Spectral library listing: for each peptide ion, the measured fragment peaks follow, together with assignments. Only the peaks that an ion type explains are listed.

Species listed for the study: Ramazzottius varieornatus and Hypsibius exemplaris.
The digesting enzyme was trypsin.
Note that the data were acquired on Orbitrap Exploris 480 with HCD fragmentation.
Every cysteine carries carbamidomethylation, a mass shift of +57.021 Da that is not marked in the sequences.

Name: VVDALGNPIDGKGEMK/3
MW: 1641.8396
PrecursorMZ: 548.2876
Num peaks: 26
159.077 9 int DA-CO
171.149 100 a2
187.071 18 int DA
199.144 28 b2
278.153 10 y2
285.156 9 int LGN
286.141 13 int VDA
300.156 10 int DAL
314.172 11 b3
357.175 6 int DALG
385.207 4 b4
464.211 8 y4
487.752 22 y9++
544.773 7 y10++
573.283 10 y11++
629.827 8 y12++
649.332 14 y6
665.349 7 y13++
722.857 11 y14++
723.364 15 y14++ isotope
764.365 25 y7
877.448 5 y8
974.497 66 y9
1088.548 5 y10
1089.542 6 y10 isotope
1145.568 13 y11
Probability correct: 0.99

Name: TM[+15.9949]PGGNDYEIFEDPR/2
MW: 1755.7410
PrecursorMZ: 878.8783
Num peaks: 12
175.119 6 y1
249.091 11 b2
272.172 100 y2
326.145 3 int PGGN
441.173 10 int PGGND
754.837 21 y13++
776.404 5 y6
905.438 4 y7
1068.499 9 y8
1354.600 4 y11
1411.627 4 y12
1508.659 38 y13
Probability correct: 0.99